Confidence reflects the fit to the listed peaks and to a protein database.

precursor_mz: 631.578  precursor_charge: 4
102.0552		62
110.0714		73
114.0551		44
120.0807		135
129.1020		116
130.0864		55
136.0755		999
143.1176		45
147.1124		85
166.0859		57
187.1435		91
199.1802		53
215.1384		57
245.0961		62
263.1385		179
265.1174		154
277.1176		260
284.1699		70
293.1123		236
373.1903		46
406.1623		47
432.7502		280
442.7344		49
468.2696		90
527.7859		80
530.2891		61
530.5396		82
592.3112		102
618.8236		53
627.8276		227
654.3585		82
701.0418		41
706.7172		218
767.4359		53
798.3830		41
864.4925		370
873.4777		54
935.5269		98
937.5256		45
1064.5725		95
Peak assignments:
y1 +K: 147.1124
y2 +H: 284.1699
y5 +EQI: 654.3585
y6 +L: 767.4359
y7 +P: 864.4925
y7++: 432.7502
y8 +A: 935.5269
y8++: 468.2696
y9 +E: 1064.5725
y15++: 873.4777
y16++ +K: 937.5256
y18+++ +PM(ox): 706.7172
y18++++: 530.2891
b1 +(ac)-A: 114.0551
b2 +Y: 277.1176
b3 +E: 406.1623
y1-H2O: 129.1020
y1-NH3: 130.0864
int(PM(ox)): 245.0961
int(YE-CO): 265.1174
int(YE): 293.1123
int(PM(ox)K): 373.1903
E immonium: 102.0552
H immonium: 110.0714
Y immonium: 136.0755
y18++++ M+1: 530.5396
Putative IDs:
1. (ac)-AYEPM(ox)KPTK(gg)AGLEAPLEQIHK (confidence 80%)
2. (ac)-AYEPM(ox)K(gg)PTKAGLEAPLEQIHK (confidence 20%)
Same sequence; the site is what is uncertain.
Source protein: Small ribosomal subunit protein uS10y (RPS20B, Q9STY6)
Position in protein: 2-22
Organism: Arabidopsis thaliana

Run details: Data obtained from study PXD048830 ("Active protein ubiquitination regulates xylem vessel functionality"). The sample material stems from Arabidopsis thaliana. Enzymatic digestion was performed using trypsin. Data were collected with HCD fragmentation on Q Exactive Plus.